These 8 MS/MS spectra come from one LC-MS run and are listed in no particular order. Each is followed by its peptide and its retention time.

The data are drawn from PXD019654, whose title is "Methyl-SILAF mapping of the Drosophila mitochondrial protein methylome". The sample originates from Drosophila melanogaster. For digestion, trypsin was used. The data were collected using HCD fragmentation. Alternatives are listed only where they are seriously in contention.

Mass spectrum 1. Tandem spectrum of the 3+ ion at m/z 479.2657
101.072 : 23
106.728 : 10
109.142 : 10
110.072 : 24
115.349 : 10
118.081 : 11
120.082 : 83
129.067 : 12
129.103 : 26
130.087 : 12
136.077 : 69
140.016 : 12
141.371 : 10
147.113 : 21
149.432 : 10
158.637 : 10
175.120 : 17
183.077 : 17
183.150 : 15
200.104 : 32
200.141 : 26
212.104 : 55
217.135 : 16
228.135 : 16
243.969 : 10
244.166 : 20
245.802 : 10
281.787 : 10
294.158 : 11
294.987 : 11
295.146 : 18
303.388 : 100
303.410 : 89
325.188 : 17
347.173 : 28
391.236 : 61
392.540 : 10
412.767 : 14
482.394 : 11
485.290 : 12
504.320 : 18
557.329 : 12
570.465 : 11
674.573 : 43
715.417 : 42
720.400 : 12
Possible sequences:
1) AQFFVQPNIPFK	secure
Fragment ions:
101.072 : 23 immonium Q
106.728 : 10 ?
109.142 : 10 ?
110.072 : 24 ?
115.349 : 10 ?
118.081 : 11 ?
120.082 : 83 immonium F
129.067 : 12 ?
129.103 : 26 y1-18
130.087 : 12 y1-17
136.077 : 69 ?
140.016 : 12 ?
141.371 : 10 ?
147.113 : 21 y1
149.432 : 10 ?
158.637 : 10 ?
175.120 : 17 ?
183.077 : 17 b2-17
183.150 : 15 ?
200.104 : 32 b2
200.141 : 26 ?
212.104 : 55 ?
217.135 : 16 ?
228.135 : 16 ?
243.969 : 10 ?
244.166 : 20 ?
245.802 : 10 ?
281.787 : 10 ?
294.158 : 11 ?
294.987 : 11 ?
295.146 : 18 ?
303.388 : 100 ?
303.410 : 89 ?
325.188 : 17 int. VQP
347.173 : 28 b3
391.236 : 61 y3
392.540 : 10 ?
412.767 : 14 ?
482.394 : 11 ?
485.290 : 12 ?
504.320 : 18 y4
557.329 : 12 ?
570.465 : 11 ?
674.573 : 43 ?
715.417 : 42 y6
720.400 : 12 ?
Retention time: 122.3 min

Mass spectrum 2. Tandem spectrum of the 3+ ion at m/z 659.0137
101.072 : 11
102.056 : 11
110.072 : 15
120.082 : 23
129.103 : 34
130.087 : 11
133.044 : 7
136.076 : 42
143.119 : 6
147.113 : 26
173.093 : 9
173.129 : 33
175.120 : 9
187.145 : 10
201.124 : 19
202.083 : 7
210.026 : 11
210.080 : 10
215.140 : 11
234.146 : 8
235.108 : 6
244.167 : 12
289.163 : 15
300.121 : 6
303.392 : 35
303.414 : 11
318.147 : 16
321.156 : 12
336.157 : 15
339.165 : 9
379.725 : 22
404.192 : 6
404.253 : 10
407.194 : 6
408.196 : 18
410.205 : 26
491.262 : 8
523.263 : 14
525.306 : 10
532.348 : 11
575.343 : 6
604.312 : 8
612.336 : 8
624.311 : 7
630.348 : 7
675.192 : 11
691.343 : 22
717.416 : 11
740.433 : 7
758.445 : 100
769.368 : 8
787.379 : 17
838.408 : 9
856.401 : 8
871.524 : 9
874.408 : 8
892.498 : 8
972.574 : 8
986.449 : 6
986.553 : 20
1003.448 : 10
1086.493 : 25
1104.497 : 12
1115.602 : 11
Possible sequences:
1) SNAHLTYSETLPEKGLSK	secure
Fragment ions:
101.072 : 11 ?
102.056 : 11 immonium E
110.072 : 15 immonium H
120.082 : 23 ?
129.103 : 34 y1-18
130.087 : 11 y1-17
133.044 : 7 ?
136.076 : 42 immonium Y
143.119 : 6 ?
147.113 : 26 y1
173.093 : 9 ?
173.129 : 33 int. LS-28
175.120 : 9 ?
187.145 : 10 int. LT-28
201.124 : 19 int. LS
202.083 : 7 b2
210.026 : 11 ?
210.080 : 10 ?
215.140 : 11 int. LT
234.146 : 8 y2
235.108 : 6 ?
244.167 : 12 ?
289.163 : 15 ?
300.121 : 6 ?
303.392 : 35 ?
303.414 : 11 ?
318.147 : 16 ?
321.156 : 12 ?
336.157 : 15 ?
339.165 : 9 ?
379.725 : 22 y7^2
404.192 : 6 ?
404.253 : 10 y4
407.194 : 6 ?
408.196 : 18 ?
410.205 : 26 ?
491.262 : 8 ?
523.263 : 14 b5
525.306 : 10 int. PEKGL
532.348 : 11 y5
575.343 : 6 ?
604.312 : 8 ?
612.336 : 8 int. PEKGLS
624.311 : 7 b6
630.348 : 7 ?
675.192 : 11 ?
691.343 : 22 ?
717.416 : 11 ?
740.433 : 7 y7-18
758.445 : 100 y7
769.368 : 8 b7-18
787.379 : 17 b7
838.408 : 9 ?
856.401 : 8 b8-18
871.524 : 9 y8
874.408 : 8 b8
892.498 : 8 ?
972.574 : 8 y9
986.449 : 6 ?
986.553 : 20 ?
1003.448 : 10 b9
1086.493 : 25 b10-18
1104.497 : 12 b10
1115.602 : 11 ?
Retention time: 76.6 min

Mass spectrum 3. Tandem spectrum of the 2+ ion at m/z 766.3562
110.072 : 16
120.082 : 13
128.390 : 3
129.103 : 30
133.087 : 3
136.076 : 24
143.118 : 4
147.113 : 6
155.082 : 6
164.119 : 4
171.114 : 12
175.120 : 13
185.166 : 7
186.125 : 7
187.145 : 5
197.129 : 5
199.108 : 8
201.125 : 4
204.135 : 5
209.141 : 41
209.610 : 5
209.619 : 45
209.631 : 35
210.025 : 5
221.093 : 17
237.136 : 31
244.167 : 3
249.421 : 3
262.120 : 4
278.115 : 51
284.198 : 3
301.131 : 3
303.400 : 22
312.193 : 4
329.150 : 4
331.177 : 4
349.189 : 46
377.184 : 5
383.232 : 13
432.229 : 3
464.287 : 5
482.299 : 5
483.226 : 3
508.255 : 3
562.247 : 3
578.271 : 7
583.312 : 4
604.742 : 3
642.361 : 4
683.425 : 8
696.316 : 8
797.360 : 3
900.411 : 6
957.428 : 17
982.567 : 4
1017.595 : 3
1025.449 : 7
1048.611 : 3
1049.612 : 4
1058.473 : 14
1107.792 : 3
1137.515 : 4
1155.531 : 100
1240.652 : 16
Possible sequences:
1) YGGVPTGGFGMGFER	secure
Fragment ions:
110.072 : 16 ?
120.082 : 13 immonium F
128.390 : 3 ?
129.103 : 30 ?
133.087 : 3 ?
136.076 : 24 immonium Y
143.118 : 4 ?
147.113 : 6 ?
155.082 : 6 ?
164.119 : 4 ?
171.114 : 12 ?
175.120 : 13 y1
185.166 : 7 ?
186.125 : 7 ?
187.145 : 5 ?
197.129 : 5 ?
199.108 : 8 ?
201.125 : 4 ?
204.135 : 5 ?
209.141 : 41 ?
209.610 : 5 ?
209.619 : 45 ?
209.631 : 35 ?
210.025 : 5 ?
221.093 : 17 b2
237.136 : 31 ?
244.167 : 3 ?
249.421 : 3 ?
262.120 : 4 int. GGF
278.115 : 51 b3
284.198 : 3 ?
301.131 : 3 ?
303.400 : 22 ?
312.193 : 4 ?
329.150 : 4 ?
331.177 : 4 ?
349.189 : 46 a4
377.184 : 5 b4
383.232 : 13 ?
432.229 : 3 ?
464.287 : 5 ?
482.299 : 5 ?
483.226 : 3 ?
508.255 : 3 y4
562.247 : 3 ?
578.271 : 7 y11^2
583.312 : 4 ?
604.742 : 3 ?
642.361 : 4 ?
683.425 : 8 ?
696.316 : 8 y6
797.360 : 3 ?
900.411 : 6 y8
957.428 : 17 y9
982.567 : 4 ?
1017.595 : 3 ?
1025.449 : 7 ?
1048.611 : 3 ?
1049.612 : 4 ?
1058.473 : 14 y10
1107.792 : 3 ?
1137.515 : 4 y11-18
1155.531 : 100 y11
1240.652 : 16 ?
Retention time: 109.7 min

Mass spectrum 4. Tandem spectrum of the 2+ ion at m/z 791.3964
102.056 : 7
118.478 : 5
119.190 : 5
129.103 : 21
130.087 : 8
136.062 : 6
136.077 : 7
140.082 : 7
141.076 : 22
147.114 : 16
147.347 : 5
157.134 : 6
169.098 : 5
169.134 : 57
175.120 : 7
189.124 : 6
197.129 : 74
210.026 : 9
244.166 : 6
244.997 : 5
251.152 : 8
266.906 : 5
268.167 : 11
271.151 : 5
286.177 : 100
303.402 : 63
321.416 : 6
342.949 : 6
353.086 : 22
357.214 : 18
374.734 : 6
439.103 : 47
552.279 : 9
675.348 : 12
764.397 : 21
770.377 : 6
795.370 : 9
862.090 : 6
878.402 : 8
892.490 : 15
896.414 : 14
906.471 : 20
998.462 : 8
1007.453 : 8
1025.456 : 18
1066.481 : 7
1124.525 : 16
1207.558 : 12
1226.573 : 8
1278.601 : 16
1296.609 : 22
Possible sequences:
1) LHSDVDQTEVTAPVA	secure
Fragment ions:
102.056 : 7 immonium E
118.478 : 5 ?
119.190 : 5 ?
129.103 : 21 ?
130.087 : 8 ?
136.062 : 6 ?
136.077 : 7 ?
140.082 : 7 ?
141.076 : 22 ?
147.114 : 16 ?
147.347 : 5 ?
157.134 : 6 ?
169.098 : 5 ?
169.134 : 57 ?
175.120 : 7 ?
189.124 : 6 y2
197.129 : 74 ?
210.026 : 9 ?
244.166 : 6 ?
244.997 : 5 ?
251.152 : 8 b2
266.906 : 5 ?
268.167 : 11 y3-18
271.151 : 5 ?
286.177 : 100 y3
303.402 : 63 ?
321.416 : 6 ?
342.949 : 6 ?
353.086 : 22 ?
357.214 : 18 y4
374.734 : 6 ?
439.103 : 47 ?
552.279 : 9 b5
675.348 : 12 ?
764.397 : 21 ?
770.377 : 6 ?
795.370 : 9 b7
862.090 : 6 ?
878.402 : 8 b8-18
892.490 : 15 ?
896.414 : 14 b8
906.471 : 20 ?
998.462 : 8 ?
1007.453 : 8 b9-18
1025.456 : 18 b9
1066.481 : 7 ?
1124.525 : 16 b10
1207.558 : 12 b11-18
1226.573 : 8 ?
1278.601 : 16 b12-18
1296.609 : 22 b12
Retention time: 76.5 min

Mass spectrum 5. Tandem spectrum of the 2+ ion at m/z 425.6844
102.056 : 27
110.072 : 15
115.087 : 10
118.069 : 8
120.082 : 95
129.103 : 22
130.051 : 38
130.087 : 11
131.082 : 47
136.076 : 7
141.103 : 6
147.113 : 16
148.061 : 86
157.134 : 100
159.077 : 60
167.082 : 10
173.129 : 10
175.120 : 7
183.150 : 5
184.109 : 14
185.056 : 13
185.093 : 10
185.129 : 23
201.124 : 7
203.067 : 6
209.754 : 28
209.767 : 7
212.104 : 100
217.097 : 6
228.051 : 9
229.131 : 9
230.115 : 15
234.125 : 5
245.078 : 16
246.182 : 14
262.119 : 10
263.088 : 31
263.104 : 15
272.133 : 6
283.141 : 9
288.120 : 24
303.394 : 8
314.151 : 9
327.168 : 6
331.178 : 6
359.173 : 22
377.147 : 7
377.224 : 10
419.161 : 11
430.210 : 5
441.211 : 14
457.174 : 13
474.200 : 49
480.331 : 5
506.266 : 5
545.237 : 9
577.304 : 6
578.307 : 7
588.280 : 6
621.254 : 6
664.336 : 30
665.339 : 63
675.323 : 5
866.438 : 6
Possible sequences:
1) SAAPNFDE	secure
Fragment ions:
102.056 : 27 immonium E
110.072 : 15 ?
115.087 : 10 ?
118.069 : 8 ?
120.082 : 95 immonium F
129.103 : 22 ?
130.051 : 38 y1-18
130.087 : 11 ?
131.082 : 47 a2
136.076 : 7 ?
141.103 : 6 ?
147.113 : 16 ?
148.061 : 86 y1
157.134 : 100 ?
159.077 : 60 b2
167.082 : 10 ?
173.129 : 10 ?
175.120 : 7 ?
183.150 : 5 ?
184.109 : 14 ?
185.056 : 13 ?
185.093 : 10 ?
185.129 : 23 ?
201.124 : 7 ?
203.067 : 6 ?
209.754 : 28 ?
209.767 : 7 ?
212.104 : 100 b3-18
217.097 : 6 ?
228.051 : 9 ?
229.131 : 9 ?
230.115 : 15 b3
234.125 : 5 int. NF-28
245.078 : 16 y2-18
246.182 : 14 ?
262.119 : 10 int. NF
263.088 : 31 y2
263.104 : 15 int. FD
272.133 : 6 ?
283.141 : 9 int. APN
288.120 : 24 ?
303.394 : 8 ?
314.151 : 9 ?
327.168 : 6 b4
331.178 : 6 ?
359.173 : 22 int. PNF
377.147 : 7 int. NFD
377.224 : 10 ?
419.161 : 11 ?
430.210 : 5 int. APNF
441.211 : 14 b5
457.174 : 13 ?
474.200 : 49 int. PNFD
480.331 : 5 ?
506.266 : 5 ?
545.237 : 9 ?
577.304 : 6 ?
578.307 : 7 ?
588.280 : 6 b6
621.254 : 6 y5
664.336 : 30 ?
665.339 : 63 ?
675.323 : 5 ?
866.438 : 6 ?
Apparently also in the isolation window: ALSAEMVK [z=2] - y1 147.11, b2 185.13, y2 246.18, y3 377.22, y4 506.27, y5 577.30, y6 664.34
Retention time: 66.2 min

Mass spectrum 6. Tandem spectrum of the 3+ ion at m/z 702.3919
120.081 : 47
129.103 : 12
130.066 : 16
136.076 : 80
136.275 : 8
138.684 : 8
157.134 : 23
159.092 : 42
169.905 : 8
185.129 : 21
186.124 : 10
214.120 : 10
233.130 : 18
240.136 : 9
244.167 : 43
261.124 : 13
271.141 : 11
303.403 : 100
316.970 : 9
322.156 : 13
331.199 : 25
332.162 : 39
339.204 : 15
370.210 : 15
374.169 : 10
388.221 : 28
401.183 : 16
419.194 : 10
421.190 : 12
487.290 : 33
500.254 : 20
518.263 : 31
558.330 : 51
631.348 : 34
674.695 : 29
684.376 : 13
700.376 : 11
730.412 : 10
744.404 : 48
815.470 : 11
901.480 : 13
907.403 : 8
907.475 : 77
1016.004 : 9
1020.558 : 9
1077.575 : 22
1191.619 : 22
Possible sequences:
1) IAPYASVIVNGIYWAVGSPK	secure
Fragment ions:
120.081 : 47 ?
129.103 : 12 y1-18
130.066 : 16 ?
136.076 : 80 immonium Y
136.275 : 8 ?
138.684 : 8 ?
157.134 : 23 a2
159.092 : 42 immonium W
169.905 : 8 ?
185.129 : 21 b2
186.124 : 10 int. VN-28
214.120 : 10 int. VN
233.130 : 18 int. PY-28
240.136 : 9 ?
244.167 : 43 y2
261.124 : 13 int. PY
271.141 : 11 int. VNG
303.403 : 100 ?
316.970 : 9 ?
322.156 : 13 ?
331.199 : 25 y3
332.162 : 39 int. APY
339.204 : 15 ?
370.210 : 15 y4-18
374.169 : 10 ?
388.221 : 28 y4
401.183 : 16 ?
419.194 : 10 int. PYAS
421.190 : 12 int. YWA
487.290 : 33 y5
500.254 : 20 ?
518.263 : 31 int. PYASV
558.330 : 51 y6
631.348 : 34 int. PYASVI
674.695 : 29 ?
684.376 : 13 b7-18
700.376 : 11 ?
730.412 : 10 ?
744.404 : 48 y7
815.470 : 11 b8
901.480 : 13 ?
907.403 : 8 ?
907.475 : 77 y8
1016.004 : 9 ?
1020.558 : 9 y9
1077.575 : 22 y10
1191.619 : 22 y11
Retention time: 142.9 min

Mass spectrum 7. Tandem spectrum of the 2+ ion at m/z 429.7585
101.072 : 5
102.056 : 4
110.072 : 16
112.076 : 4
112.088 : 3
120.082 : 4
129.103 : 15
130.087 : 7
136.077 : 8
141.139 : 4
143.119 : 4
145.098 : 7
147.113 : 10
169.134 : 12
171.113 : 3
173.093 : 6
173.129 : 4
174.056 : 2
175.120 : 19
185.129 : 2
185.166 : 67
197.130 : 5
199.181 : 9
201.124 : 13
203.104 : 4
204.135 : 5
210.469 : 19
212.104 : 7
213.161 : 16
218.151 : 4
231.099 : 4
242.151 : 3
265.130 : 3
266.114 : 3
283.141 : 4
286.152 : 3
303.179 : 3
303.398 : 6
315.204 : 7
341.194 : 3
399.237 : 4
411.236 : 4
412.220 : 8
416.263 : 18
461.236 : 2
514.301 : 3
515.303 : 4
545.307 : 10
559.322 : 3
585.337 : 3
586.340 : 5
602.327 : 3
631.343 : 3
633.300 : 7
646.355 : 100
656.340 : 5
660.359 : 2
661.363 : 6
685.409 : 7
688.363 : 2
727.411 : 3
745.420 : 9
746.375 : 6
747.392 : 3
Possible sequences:
1) LVTELQR	secure
Fragment ions:
101.072 : 5 immonium Q
102.056 : 4 immonium E
110.072 : 16 ?
112.076 : 4 ?
112.088 : 3 immonium R-17
120.082 : 4 ?
129.103 : 15 ?
130.087 : 7 ?
136.077 : 8 ?
141.139 : 4 ?
143.119 : 4 ?
145.098 : 7 ?
147.113 : 10 ?
169.134 : 12 ?
171.113 : 3 ?
173.093 : 6 ?
173.129 : 4 int. VT-28
174.056 : 2 ?
175.120 : 19 y1
185.129 : 2 ?
185.166 : 67 a2
197.130 : 5 ?
199.181 : 9 ?
201.124 : 13 int. VT
203.104 : 4 int. TE-28
204.135 : 5 ?
210.469 : 19 ?
212.104 : 7 ?
213.161 : 16 b2
218.151 : 4 ?
231.099 : 4 int. TE
242.151 : 3 int. LQ
265.130 : 3 ?
266.114 : 3 ?
283.141 : 4 ?
286.152 : 3 y2-17
303.179 : 3 y2
303.398 : 6 ?
315.204 : 7 ?
341.194 : 3 ?
399.237 : 4 y3-17
411.236 : 4 ?
412.220 : 8 ?
416.263 : 18 y3
461.236 : 2 ?
514.301 : 3 ?
515.303 : 4 ?
545.307 : 10 y4
559.322 : 3 ?
585.337 : 3 ?
586.340 : 5 ?
602.327 : 3 ?
631.343 : 3 ?
633.300 : 7 ?
646.355 : 100 y5
656.340 : 5 ?
660.359 : 2 ?
661.363 : 6 ?
685.409 : 7 ?
688.363 : 2 ?
727.411 : 3 y6-18
745.420 : 9 y6
746.375 : 6 ?
747.392 : 3 ?
Retention time: 63.2 min

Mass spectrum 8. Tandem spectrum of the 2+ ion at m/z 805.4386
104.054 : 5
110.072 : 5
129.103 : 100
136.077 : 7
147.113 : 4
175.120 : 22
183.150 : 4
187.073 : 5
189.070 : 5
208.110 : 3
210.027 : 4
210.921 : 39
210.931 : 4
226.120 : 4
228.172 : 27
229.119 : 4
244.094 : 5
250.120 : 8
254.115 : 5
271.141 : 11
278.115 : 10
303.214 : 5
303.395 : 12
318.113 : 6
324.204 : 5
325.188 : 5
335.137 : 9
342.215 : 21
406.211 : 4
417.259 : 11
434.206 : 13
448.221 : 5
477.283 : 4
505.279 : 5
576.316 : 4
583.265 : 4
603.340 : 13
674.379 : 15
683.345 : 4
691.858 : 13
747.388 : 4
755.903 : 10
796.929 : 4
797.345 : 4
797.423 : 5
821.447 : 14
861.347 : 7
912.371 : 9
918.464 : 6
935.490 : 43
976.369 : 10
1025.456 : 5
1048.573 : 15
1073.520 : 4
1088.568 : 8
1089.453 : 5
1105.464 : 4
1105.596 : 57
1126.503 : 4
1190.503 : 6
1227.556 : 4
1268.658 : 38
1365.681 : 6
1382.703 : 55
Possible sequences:
1) VKNYGINFAWNKR	secure
Fragment ions:
104.054 : 5 ?
110.072 : 5 ?
129.103 : 100 ?
136.077 : 7 immonium Y
147.113 : 4 ?
175.120 : 22 y1
183.150 : 4 ?
187.073 : 5 ?
189.070 : 5 ?
208.110 : 3 ?
210.027 : 4 ?
210.921 : 39 ?
210.931 : 4 ?
226.120 : 4 ?
228.172 : 27 b2
229.119 : 4 ?
244.094 : 5 ?
250.120 : 8 int. NY-28
254.115 : 5 ?
271.141 : 11 ?
278.115 : 10 int. NY
303.214 : 5 y2
303.395 : 12 ?
318.113 : 6 ?
324.204 : 5 b3-18
325.188 : 5 b3-17
335.137 : 9 int. NYG
342.215 : 21 b3
406.211 : 4 int. KNY
417.259 : 11 y3
434.206 : 13 ?
448.221 : 5 int. NYGI
477.283 : 4 a4
505.279 : 5 b4
576.316 : 4 ?
583.265 : 4 ?
603.340 : 13 y4
674.379 : 15 y5
683.345 : 4 y11-17^2
691.858 : 13 y11^2
747.388 : 4 y12-17^2
755.903 : 10 y12^2
796.929 : 4 precursor-17^2
797.345 : 4 ?
797.423 : 5 ?
821.447 : 14 y6
861.347 : 7 ?
912.371 : 9 ?
918.464 : 6 y7-17
935.490 : 43 y7
976.369 : 10 ?
1025.456 : 5 ?
1048.573 : 15 y8
1073.520 : 4 ?
1088.568 : 8 y9-17
1089.453 : 5 ?
1105.464 : 4 ?
1105.596 : 57 y9
1126.503 : 4 ?
1190.503 : 6 ?
1227.556 : 4 ?
1268.658 : 38 y10
1365.681 : 6 y11-17
1382.703 : 55 y11
Retention time: 93.1 min